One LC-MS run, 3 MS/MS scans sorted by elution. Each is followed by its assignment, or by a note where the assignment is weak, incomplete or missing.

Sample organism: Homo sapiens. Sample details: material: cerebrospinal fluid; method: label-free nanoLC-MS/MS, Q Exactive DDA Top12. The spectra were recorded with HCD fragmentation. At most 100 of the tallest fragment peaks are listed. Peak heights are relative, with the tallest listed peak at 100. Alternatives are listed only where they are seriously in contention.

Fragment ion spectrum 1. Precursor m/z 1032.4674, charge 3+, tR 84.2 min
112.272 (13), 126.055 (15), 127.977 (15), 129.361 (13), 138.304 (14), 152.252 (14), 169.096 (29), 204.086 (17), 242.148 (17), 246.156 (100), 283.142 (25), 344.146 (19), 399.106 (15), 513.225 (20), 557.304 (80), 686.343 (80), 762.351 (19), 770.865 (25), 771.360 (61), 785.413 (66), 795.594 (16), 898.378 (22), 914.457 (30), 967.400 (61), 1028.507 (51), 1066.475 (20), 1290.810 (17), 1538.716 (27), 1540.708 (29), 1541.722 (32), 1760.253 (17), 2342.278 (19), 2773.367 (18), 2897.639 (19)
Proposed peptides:
  DDLQPWHSFGADSVPANTENEVEPVDAR, 0.90
Precursor neutral mass: 3094.380 Da
Assignments: 246.156 is y2, 686.343 is y6, 557.304 is y5, 785.413 is y7, 1028.507 is y9, 1541.722 is y14 iso1, 914.457 is y8, 1540.708 is y14, 169.096 is int(PA), 770.865 is y14++, 283.142 is int(PAN), 762.351 is y14-NH3++, 344.146 is b3, 242.148 is int(LQ)

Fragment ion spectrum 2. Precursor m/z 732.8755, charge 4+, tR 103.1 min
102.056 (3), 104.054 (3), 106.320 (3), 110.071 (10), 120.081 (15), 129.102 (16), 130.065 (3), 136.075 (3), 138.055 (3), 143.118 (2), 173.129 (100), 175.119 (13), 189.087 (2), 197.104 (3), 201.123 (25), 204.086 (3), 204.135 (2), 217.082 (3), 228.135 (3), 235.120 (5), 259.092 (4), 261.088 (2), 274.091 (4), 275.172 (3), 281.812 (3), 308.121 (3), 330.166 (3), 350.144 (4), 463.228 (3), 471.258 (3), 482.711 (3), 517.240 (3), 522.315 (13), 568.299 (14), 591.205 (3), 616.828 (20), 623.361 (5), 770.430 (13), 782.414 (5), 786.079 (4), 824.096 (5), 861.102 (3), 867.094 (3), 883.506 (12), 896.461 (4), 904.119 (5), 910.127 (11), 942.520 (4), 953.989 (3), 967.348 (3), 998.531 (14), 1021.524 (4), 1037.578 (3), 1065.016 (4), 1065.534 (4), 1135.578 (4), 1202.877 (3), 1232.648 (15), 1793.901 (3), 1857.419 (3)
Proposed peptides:
  SLEELNLSHNN[Deamidated]LMSLPHDLFTPLHR, 0.45
  SLEELNLSHNNLMSLPHDLFTPLHR at M+1, 0.45
Precursor neutral mass: 2927.473 Da
Assignments under the best match: 173.129 is a2, 201.123 is b2, 616.828 is y10++, 120.081 is imm(F), 1232.648 is y10, 568.299 is y9++, 998.531 is y8, 770.430 is y6, 175.119 is y1, 522.315 is y4, 883.506 is y7, 910.127 is y23+++, 110.071 is imm(H), 623.361 is y5, 782.414 is y13++, 235.120 is int(PH), 824.096 is y21+++, 259.092 is int(EE), 1065.534 is y18++, 1135.578 is y9, 350.144 is int(PHD), 896.461 is y15++, 867.094 is y22+++, 1793.901 is b16, 102.056 is imm(E), 228.135 is int(LN), 330.166 is b3, 104.054 is imm(M), 463.228 is int(LPHD)

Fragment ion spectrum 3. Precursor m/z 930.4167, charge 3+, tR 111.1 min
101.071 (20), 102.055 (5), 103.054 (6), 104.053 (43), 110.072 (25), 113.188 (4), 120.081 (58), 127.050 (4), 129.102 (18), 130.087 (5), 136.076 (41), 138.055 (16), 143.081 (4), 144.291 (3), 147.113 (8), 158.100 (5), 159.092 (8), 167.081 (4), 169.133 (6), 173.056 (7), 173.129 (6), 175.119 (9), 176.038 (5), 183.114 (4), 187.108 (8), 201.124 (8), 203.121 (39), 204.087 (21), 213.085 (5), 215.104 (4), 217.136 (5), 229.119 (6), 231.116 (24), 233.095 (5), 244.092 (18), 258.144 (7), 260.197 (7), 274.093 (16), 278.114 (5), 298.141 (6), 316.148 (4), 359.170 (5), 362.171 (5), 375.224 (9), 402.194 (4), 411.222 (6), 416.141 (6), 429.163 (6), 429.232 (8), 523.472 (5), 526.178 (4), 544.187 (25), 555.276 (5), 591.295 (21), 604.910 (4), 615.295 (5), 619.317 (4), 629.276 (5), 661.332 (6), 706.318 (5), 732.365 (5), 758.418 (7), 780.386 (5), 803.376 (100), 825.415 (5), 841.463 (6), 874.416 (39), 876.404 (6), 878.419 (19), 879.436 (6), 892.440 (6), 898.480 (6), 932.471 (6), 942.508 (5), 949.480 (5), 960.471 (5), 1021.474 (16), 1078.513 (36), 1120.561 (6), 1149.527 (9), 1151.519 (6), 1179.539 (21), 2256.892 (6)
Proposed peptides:
  GDQDATMSILDISMMTGFAPDTDDLK at M+1, 0.90
Precursor neutral mass: 2788.228 Da (M+1 peak)
Assignments: 803.376 is y7, 120.081 is imm(F), 104.053 is imm(M), 874.416 is y8, 1078.513 is y10, 544.187 is int(PDTDD), 591.295 is y5, 1179.539 is y11, 101.071 is imm(Q), 244.092 is int(DQ), 129.102 is y1-H2O, 1021.474 is y9, 375.224 is y3, 429.232 is int(SILD), 147.113 is y1, 201.124 is int(SI), 173.056 is b2, 260.197 is y2, 429.163 is int(PDTD), 173.129 is int(SI-CO), 298.141 is int(DIS-H2O), 416.141 is b4, 229.119 is int(LD), 1151.519 is y21++, 233.095 is int(TM), 706.318 is y6, 213.085 is int(PD), 130.087 is y1-NH3, 402.194 is y7++, 316.148 is int(DIS), 183.114 is int(SI-H2O)